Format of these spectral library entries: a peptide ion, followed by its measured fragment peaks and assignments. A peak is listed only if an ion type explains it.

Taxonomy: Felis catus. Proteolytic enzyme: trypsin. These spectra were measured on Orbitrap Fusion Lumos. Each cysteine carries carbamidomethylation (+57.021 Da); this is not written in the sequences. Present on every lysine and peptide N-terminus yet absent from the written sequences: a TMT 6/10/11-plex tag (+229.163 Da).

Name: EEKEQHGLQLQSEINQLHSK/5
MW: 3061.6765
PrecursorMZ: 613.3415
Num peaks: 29
101.070 14 Q immonium
110.071 36 H immonium
230.169 23 intact tag
300.686 16 y3^2
376.275 49 y1
413.895 28 b6^3
432.902 69 b7^3
463.307 67 y2
470.596 25 b8^3
487.781 21 b4^2
513.283 58 b9^3
534.820 13 y7^2
551.810 100 b5^2
593.663 15 b11^3
600.365 56 y3
620.338 33 b6^2
642.857 34 y9^2
648.849 32 b7^2
665.688 17 b13^3
697.881 13 y10-18^2
698.375 31 y10-17^2
705.392 29 b8^2
706.885 11 y10^2
713.448 20 y4
763.427 22 y11^2
769.421 29 b9^2
818.943 10 y12-17^2
825.961 11 b10^2
955.547 10 y6
Chance of being right: 0.99